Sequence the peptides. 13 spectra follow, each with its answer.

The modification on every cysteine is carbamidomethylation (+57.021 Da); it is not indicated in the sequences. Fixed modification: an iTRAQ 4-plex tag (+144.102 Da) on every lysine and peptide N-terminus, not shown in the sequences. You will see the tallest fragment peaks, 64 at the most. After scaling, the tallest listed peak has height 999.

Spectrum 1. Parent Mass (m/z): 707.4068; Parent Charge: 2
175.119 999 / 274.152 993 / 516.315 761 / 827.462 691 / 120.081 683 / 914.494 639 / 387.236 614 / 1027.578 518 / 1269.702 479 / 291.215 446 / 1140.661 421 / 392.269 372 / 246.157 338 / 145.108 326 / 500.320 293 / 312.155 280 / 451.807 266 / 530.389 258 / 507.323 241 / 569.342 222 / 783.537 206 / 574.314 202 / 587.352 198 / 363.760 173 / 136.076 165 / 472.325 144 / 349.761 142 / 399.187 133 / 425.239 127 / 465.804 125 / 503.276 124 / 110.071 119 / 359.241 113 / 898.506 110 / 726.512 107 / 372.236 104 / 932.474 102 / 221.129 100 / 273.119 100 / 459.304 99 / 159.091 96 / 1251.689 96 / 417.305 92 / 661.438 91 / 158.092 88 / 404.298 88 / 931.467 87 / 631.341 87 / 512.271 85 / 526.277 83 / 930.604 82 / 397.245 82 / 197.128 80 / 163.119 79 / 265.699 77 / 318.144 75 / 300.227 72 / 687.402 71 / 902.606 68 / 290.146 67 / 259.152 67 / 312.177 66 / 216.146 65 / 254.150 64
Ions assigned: cleaved tag at 145.108; y1-NH3 at 158.092; y1 at 175.119; internal PV at 197.128; a1 at 246.157; y2-NH3 at 273.119; b1 at 274.152; y2 at 290.146; internal PVD at 312.155; a2 at 359.241; b2 at 387.236; internal LSPV at 397.245; internal SPVD at 399.187; internal PVDI at 425.239; a3 at 472.325; b3 at 500.320; y4 at 516.315; b4-H2O at 569.342; b4 at 587.352; y5 at 631.341; y7 at 827.462; b7 at 898.506; y8 at 914.494; y9 at 1027.578; y10 at 1140.661
Likeliest peptide: EILSPVDIIDR
Confidence: 0.99
Precursor mass error: -0.4 ppm
Intensity explained: 58%

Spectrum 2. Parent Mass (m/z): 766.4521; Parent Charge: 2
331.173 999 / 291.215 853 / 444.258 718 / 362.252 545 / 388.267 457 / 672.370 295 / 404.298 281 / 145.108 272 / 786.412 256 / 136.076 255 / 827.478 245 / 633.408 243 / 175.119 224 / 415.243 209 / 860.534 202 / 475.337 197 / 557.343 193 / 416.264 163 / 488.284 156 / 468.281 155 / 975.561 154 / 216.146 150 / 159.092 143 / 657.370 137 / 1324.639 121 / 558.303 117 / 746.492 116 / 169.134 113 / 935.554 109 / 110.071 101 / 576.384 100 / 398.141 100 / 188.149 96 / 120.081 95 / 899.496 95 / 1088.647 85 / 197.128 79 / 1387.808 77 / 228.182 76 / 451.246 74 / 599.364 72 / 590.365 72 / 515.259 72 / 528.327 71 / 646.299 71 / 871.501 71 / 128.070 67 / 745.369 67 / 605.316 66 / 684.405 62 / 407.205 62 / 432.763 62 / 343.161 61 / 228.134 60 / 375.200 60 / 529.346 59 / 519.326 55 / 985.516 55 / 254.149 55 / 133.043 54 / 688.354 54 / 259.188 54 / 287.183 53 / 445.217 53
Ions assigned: cleaved tag at 145.108; a1 at 188.149; b1 at 216.146; a2 at 259.188; b2 at 287.183; y1 at 291.215; y2 at 404.298; b3 at 415.243; y3 at 519.326; b4 at 528.327; y4 at 590.365; b5 at 599.364
Likeliest peptide: AAQLATEIADIK
Confidence: 0.98
Precursor mass error: +2.3 ppm
Intensity explained: 21%
Another precursor seems to contribute: ADLINNLGTIAK [z=2] - b2 at 331.173; y2 at 362.252; b3 at 444.258; y3 at 475.337; b4 at 557.343; y4 at 576.384; y5 at 633.408; y6 at 746.492; y7 at 860.534

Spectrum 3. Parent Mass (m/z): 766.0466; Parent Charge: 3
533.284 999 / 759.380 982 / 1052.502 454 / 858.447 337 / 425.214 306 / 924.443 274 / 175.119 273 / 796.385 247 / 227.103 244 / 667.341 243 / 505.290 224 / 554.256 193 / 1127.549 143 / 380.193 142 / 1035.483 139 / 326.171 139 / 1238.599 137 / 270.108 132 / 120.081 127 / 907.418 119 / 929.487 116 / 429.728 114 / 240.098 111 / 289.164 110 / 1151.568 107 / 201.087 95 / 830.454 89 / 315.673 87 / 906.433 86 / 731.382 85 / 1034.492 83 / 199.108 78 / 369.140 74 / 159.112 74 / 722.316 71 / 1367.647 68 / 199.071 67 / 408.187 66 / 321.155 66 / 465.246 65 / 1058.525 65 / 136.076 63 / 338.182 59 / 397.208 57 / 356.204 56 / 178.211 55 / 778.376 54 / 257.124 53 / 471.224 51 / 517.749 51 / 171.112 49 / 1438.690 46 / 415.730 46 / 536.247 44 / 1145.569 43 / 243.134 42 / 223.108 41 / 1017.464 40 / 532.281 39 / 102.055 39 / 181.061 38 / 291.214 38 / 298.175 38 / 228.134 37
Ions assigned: immonium E at 102.055; immonium F at 120.081; immonium Y at 136.076; internal VA at 171.112; y1 at 175.119; internal PE-CO at 199.108; internal AE at 201.087; internal PE at 227.103; internal VQ at 228.134; internal EL at 243.134; internal QQ at 257.124; b2 at 289.164; y2-NH3 at 321.155; internal PEV at 326.171; y2 at 338.182; internal PEVA at 397.208; y3-NH3 at 408.187; y3 at 425.214; internal PFPE at 471.224; a4 at 505.290; y8-H2O²⁺ at 517.749; b4 at 533.284; y4-H2O at 536.247; y4 at 554.256; y5 at 667.341; a6 at 731.382; b6 at 759.380; y6-H2O at 778.376; y6 at 796.385; a7 at 830.454; b7 at 858.447; y7-H2O at 906.433; y7-NH3 at 907.418; y7 at 924.443; b8 at 929.487; y8-H2O at 1034.492; y8-NH3 at 1035.483; y8 at 1052.502; b9 at 1058.525; b10-H2O at 1127.549; b10 at 1145.569; y9 at 1151.568; y10 at 1238.599; y11 at 1367.647; y12 at 1438.690
Likeliest peptide: GSPFPEVAESVQQELESYR
Confidence: 0.99
Precursor mass error: +1.7 ppm
Intensity explained: 85%

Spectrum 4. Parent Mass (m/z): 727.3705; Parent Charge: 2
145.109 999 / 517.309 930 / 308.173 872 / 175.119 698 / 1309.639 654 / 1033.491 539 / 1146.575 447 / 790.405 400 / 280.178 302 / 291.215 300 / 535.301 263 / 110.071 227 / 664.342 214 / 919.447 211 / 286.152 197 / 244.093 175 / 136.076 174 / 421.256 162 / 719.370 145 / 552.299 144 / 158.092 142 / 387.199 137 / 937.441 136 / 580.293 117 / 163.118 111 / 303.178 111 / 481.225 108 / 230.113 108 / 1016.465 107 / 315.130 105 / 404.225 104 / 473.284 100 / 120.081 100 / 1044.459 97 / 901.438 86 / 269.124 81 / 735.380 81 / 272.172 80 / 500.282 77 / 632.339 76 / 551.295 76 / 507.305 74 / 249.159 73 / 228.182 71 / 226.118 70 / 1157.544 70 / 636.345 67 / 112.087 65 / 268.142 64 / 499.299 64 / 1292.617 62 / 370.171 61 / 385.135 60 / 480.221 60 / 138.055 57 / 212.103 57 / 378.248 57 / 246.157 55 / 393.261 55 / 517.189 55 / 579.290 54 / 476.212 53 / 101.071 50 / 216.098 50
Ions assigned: immonium Q at 101.071; immonium R-NH3 at 112.087; immonium Y at 136.076; cleaved tag at 145.109; y1-NH3 at 158.092; y1 at 175.119; internal TQ-H2O at 212.103; internal NE-CO at 216.098; internal TQ at 230.113; internal NE at 244.093; a1 at 280.178; y2-NH3 at 286.152; y2 at 303.178; b1 at 308.173; internal NEA at 315.130; y3-NH3 at 387.199; a2 at 393.261; y3 at 404.225; b2 at 421.256; y4-H2O at 499.299; y4-NH3 at 500.282; a3 at 507.305; y4 at 517.309; b3 at 535.301; y5 at 632.339; a4 at 636.345; b4 at 664.342; y6 at 719.370; b5 at 735.380; y7 at 790.405; y8-H2O at 901.438; y8 at 919.447; b7 at 937.441; y9-NH3 at 1016.465; y9 at 1033.491; y10 at 1146.575
Likeliest peptide: YINEASDLTQR
Confidence: 0.99
Precursor mass error: -4.5 ppm
Intensity explained: 73%

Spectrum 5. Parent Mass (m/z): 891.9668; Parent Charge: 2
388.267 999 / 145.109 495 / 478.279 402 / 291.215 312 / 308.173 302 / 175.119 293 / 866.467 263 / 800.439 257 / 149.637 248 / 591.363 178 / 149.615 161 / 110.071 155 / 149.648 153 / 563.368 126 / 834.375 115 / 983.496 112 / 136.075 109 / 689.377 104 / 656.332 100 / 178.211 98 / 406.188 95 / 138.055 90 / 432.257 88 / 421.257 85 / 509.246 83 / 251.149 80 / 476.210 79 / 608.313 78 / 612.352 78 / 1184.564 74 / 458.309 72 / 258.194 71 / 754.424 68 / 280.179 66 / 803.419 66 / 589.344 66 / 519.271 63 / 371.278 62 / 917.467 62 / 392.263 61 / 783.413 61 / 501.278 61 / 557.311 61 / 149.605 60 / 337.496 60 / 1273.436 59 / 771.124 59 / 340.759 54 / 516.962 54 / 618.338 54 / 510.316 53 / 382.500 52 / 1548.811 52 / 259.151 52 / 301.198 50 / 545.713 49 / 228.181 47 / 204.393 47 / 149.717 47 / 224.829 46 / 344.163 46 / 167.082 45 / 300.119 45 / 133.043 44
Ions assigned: immonium Y at 136.075; cleaved tag at 145.109; a1 at 280.179; y1 at 291.215; b1 at 308.173; y2 at 388.267; b2 at 421.257; b3 at 478.279; a4 at 563.368; y4 at 589.344; b4 at 591.363; b5 at 754.424; y6-NH3 at 783.413; y6 at 800.439; b7 at 983.496
Likeliest peptide: YLGLYNDPNSNPK
Confidence: 0.99
Precursor mass error: -0.1 ppm
Intensity explained: 47%

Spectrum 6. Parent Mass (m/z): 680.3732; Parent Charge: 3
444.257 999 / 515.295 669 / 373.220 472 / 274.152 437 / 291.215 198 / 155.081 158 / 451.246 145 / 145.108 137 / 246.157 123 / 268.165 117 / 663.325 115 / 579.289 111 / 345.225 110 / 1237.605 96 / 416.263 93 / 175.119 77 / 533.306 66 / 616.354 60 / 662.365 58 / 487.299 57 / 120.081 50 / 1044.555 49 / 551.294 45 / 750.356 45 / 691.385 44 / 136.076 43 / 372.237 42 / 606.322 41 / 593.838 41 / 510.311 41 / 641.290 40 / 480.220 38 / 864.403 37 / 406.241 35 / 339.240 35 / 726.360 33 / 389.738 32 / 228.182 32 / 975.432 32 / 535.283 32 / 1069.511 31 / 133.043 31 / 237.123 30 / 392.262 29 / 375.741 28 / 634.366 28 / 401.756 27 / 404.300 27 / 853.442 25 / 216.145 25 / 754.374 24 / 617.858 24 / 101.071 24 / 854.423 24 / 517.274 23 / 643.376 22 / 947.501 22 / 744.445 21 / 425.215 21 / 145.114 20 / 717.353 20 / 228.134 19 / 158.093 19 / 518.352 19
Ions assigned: immonium Q at 101.071; immonium Y at 136.076; cleaved tag at 145.108; y1-NH3 at 158.093; y1 at 175.119; b2 at 372.237; b5²⁺ at 401.756; y3 at 425.215; b9²⁺ at 593.838; b10-H2O²⁺ at 634.366; y5 at 641.290; b10²⁺ at 643.376; y6 at 754.374; y7 at 853.442; y9 at 1069.511; y11 at 1237.605
Likeliest peptide: VQASKPASEVISEYSR
Confidence: 0.90
Precursor mass error: +1.9 ppm
Intensity explained: 12%

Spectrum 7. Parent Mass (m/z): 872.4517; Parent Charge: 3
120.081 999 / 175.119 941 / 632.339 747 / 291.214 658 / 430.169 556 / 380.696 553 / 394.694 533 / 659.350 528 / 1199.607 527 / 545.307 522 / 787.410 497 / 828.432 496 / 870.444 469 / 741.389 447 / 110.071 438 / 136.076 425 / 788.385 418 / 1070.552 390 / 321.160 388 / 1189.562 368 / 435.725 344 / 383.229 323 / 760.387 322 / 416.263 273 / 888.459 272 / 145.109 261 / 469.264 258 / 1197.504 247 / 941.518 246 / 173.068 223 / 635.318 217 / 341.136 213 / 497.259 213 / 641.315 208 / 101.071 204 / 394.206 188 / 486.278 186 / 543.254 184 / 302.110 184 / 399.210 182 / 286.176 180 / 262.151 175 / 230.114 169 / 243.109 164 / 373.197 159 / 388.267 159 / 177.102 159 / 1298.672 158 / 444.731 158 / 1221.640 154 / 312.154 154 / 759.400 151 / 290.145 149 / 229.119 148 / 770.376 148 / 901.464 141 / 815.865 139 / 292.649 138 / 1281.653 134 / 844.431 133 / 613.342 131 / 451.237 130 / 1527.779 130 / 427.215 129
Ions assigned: immonium Q at 101.071; immonium H at 110.071; cleaved tag at 145.109; y1 at 175.119; y2 at 262.151; a3 at 388.267; y3 at 399.210; b3 at 416.263; b4 at 545.307; y5 at 613.342; b5 at 659.350; b6-NH3 at 770.376; b6 at 787.410; y7 at 828.432; b7-H2O at 870.444; b7 at 888.459; y8 at 941.518; y9 at 1070.552; y10 at 1199.607; y11-NH3 at 1281.653; y11 at 1298.672; y13 at 1527.779
Likeliest peptide: ASLENQTLSTQVEELSQTLHSR
Confidence: 0.99
Precursor mass error: +0.5 ppm
Intensity explained: 38%

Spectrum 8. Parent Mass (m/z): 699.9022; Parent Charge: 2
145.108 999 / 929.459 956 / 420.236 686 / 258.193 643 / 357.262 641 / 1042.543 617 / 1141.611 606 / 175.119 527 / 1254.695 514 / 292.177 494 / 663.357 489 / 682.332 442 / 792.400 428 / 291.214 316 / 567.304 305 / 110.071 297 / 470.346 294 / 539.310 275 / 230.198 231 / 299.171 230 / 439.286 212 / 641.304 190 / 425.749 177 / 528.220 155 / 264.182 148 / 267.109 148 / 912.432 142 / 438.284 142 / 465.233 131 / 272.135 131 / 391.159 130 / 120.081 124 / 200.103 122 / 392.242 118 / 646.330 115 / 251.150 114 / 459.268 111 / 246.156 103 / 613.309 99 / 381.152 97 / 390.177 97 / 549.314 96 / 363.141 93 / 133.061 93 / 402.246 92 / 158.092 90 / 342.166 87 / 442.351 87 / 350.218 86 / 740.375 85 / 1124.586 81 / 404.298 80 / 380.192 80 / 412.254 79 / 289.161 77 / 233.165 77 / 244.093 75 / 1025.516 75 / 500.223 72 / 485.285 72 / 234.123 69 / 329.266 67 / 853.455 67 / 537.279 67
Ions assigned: immonium H at 110.071; immonium F at 120.081; cleaved tag at 145.108; y1-NH3 at 158.092; y1 at 175.119; a1 at 230.198; internal EN at 244.093; internal IH at 251.150; b1 at 258.193; internal HE at 267.109; y2-NH3 at 272.135; y2 at 289.161; a2 at 329.266; internal VIH at 350.218; b2 at 357.262; internal HEN-H2O at 363.141; internal IHE at 380.192; internal HEN at 381.152; internal ENF at 391.159; y3 at 402.246; b6²⁺ at 425.749; a3 at 442.351; y7²⁺ at 465.233; b3 at 470.346; internal HENF at 528.220; y4 at 549.314; y5-NH3 at 646.330; y5 at 663.357; y6 at 792.400; y7-NH3 at 912.432; y7 at 929.459; y8-NH3 at 1025.516; y8 at 1042.543; y9-NH3 at 1124.586; y9 at 1141.611
Likeliest peptide: IVIHENFINR
Confidence: 0.99
Precursor mass error: -0.2 ppm
Intensity explained: 63%

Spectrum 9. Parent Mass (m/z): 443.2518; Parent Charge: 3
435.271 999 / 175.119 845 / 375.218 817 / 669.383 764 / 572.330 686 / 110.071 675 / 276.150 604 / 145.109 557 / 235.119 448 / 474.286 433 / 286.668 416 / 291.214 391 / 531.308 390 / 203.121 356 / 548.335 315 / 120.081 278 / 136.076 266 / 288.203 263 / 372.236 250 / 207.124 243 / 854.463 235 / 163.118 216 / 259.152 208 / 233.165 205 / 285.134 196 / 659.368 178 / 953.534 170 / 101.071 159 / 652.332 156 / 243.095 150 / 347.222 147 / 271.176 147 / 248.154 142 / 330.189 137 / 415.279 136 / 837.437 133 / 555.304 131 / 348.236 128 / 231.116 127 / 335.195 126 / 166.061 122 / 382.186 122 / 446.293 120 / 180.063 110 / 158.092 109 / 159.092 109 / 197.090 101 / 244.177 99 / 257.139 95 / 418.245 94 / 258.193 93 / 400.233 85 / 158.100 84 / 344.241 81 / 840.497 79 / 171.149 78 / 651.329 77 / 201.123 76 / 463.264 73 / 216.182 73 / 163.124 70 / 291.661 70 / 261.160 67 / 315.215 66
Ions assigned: immonium Q at 101.071; immonium H at 110.071; immonium F at 120.081; cleaved tag at 145.109; y1-NH3 at 158.092; y1 at 175.119; internal PH-CO at 207.124; internal FI-CO at 233.165; internal PH at 235.119; a1 at 248.154; internal HF-CO at 257.139; internal FI at 261.160; y2-NH3 at 271.176; b1 at 276.150; internal HF at 285.134; y4²⁺ at 286.668; y2 at 288.203; y5²⁺ at 335.195; a2 at 347.222; b2 at 375.218; internal PHF at 382.186; y3-NH3 at 418.245; y3 at 435.271; a3 at 446.293; b3 at 474.286; b4 at 531.308; y4-NH3 at 555.304; y4 at 572.330; b5 at 659.368; y5 at 669.383; y7-NH3 at 837.437; y7 at 854.463; y8 at 953.534
Likeliest peptide: MVVGQPHFIR
Confidence: 0.99
Precursor mass error: -1.3 ppm
Intensity explained: 72%

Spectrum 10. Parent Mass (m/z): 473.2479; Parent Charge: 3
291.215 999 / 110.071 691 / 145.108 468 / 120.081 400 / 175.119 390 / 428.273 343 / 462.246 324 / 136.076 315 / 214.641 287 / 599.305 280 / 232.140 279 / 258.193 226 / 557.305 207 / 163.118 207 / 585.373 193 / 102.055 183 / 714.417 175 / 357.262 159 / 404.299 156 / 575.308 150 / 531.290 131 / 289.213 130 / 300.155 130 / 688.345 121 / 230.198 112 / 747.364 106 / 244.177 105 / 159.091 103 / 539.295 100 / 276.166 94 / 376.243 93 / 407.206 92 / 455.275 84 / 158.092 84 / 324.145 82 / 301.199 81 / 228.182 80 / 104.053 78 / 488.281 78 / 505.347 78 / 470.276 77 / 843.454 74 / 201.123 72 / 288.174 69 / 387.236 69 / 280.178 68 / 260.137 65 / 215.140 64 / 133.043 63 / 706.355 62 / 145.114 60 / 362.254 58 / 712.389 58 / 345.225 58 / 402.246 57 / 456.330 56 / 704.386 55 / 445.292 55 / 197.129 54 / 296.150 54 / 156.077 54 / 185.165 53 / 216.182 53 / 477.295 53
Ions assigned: immonium E at 102.055; immonium M at 104.053; immonium H at 110.071; cleaved tag at 145.108; y1-NH3 at 158.092; immonium W at 159.091; y1 at 175.119; a1 at 230.198; b1 at 258.193; y2 at 276.166; y4²⁺ at 300.155; b2 at 387.236; y3 at 462.246; b3-H2O at 470.276; b3 at 488.281; b4-H2O at 557.305; b4 at 575.308; y4 at 599.305; b5-H2O at 688.345; b5 at 706.355; y5 at 712.389
Likeliest peptide: LETSMIHWTR
Confidence: 0.99
Precursor mass error: -6.1 ppm
Intensity explained: 40%

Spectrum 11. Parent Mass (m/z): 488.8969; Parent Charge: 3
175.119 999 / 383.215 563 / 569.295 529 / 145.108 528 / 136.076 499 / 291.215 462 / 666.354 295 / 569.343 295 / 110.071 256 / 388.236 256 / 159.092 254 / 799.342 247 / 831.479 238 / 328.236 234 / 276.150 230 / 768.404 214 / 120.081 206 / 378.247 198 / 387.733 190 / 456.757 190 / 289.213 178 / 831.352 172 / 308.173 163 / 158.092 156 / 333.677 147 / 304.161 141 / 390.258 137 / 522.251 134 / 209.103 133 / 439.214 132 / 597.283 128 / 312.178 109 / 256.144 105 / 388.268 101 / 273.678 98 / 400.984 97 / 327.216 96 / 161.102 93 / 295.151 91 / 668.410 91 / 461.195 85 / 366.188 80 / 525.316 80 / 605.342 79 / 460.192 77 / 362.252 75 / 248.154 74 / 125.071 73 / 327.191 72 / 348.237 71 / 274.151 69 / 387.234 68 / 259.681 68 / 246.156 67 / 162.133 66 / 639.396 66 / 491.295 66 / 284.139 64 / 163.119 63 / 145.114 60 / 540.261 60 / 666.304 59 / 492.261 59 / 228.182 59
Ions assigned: immonium H at 110.071; immonium Y at 136.076; cleaved tag at 145.108; y1-NH3 at 158.092; immonium W at 159.092; y1 at 175.119; internal AH at 209.103; a1 at 248.154; internal PW-CO at 256.144; b1 at 276.150; internal PW at 284.139; y2-NH3 at 295.151; y2 at 312.178; y5²⁺ at 333.677; y3-NH3 at 366.188; y3 at 383.215; b2 at 439.214; b3-H2O at 522.251; b3 at 540.261; y4 at 569.295; b4 at 597.283; b5-H2O at 666.304; y5 at 666.354; b6 at 799.342
Likeliest peptide: MYTGSDPWAHR
Confidence: 0.99
Precursor mass error: -3.3 ppm
Intensity explained: 53%

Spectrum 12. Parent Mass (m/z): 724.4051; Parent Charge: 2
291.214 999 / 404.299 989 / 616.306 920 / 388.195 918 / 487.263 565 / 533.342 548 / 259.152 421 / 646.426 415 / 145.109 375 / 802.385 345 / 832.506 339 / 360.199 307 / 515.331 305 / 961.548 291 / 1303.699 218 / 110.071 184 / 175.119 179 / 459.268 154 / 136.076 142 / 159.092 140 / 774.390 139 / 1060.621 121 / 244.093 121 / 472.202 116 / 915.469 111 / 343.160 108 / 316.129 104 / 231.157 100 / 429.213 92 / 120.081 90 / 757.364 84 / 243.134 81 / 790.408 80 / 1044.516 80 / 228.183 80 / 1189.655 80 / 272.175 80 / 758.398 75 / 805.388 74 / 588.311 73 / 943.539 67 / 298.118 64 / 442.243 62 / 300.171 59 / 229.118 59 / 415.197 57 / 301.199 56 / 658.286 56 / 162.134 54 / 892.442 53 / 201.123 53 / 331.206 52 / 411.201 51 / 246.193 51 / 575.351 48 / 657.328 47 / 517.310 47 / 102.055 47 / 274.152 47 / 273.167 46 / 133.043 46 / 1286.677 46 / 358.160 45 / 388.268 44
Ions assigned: immonium E at 102.055; cleaved tag at 145.109; immonium W at 159.092; internal EV-CO at 201.123; internal EV at 229.118; a1 at 231.157; internal IE at 243.134; b1 at 259.152; internal WI-CO at 272.175; y1 at 291.214; internal EW-H2O at 298.118; internal WI at 300.171; internal EW at 316.129; internal EVE at 358.160; a2 at 360.199; b2 at 388.195; y2 at 404.299; internal EWI-H2O at 411.201; internal VEW at 415.197; internal EWI at 429.213; a3 at 459.268; b3 at 487.263; y3-H2O at 515.331; y3 at 533.342; a4 at 588.311; b4 at 616.306; y4 at 646.426; a5 at 774.390; b5 at 802.385; y5 at 832.506; b6 at 915.469; y6-H2O at 943.539; y6 at 961.548; b7 at 1044.516; y7 at 1060.621; y8 at 1189.655
Likeliest peptide: NEVEWIELK
Confidence: 0.99
Precursor mass error: -0.4 ppm
Intensity explained: 81%

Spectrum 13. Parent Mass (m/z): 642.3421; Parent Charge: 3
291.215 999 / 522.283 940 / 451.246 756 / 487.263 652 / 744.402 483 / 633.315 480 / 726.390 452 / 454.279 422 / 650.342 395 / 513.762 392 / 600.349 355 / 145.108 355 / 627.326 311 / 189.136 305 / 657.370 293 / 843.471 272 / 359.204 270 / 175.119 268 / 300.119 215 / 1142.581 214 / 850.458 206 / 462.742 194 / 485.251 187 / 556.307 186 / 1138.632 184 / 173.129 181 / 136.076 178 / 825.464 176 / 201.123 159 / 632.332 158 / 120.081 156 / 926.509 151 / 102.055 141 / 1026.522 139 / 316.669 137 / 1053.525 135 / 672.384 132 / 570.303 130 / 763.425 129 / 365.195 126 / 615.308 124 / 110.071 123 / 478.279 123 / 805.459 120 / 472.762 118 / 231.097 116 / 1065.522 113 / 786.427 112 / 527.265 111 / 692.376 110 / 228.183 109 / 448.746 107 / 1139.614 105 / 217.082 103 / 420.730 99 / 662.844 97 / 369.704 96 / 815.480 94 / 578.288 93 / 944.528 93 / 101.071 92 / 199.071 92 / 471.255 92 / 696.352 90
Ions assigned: immonium E at 102.055; immonium F at 120.081; immonium Y at 136.076; cleaved tag at 145.108; y1 at 291.215; b4²⁺ at 420.730; y2 at 454.279; b5²⁺ at 485.251; b6²⁺ at 513.762; b7²⁺ at 570.303; b8²⁺ at 627.326; b9²⁺ at 662.844; y4 at 672.384; y5 at 786.427; b6 at 1026.522
Likeliest peptide: MYKEEGLNAFYK
Confidence: 0.99
Precursor mass error: -4.4 ppm
Intensity explained: 26%

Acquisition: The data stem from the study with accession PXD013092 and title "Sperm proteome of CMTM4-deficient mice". The sample is from Mus musculus. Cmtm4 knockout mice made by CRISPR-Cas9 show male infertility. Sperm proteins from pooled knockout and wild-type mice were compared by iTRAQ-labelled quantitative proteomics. The digesting enzyme was trypsin. Instrument for these spectra: Q Exactive.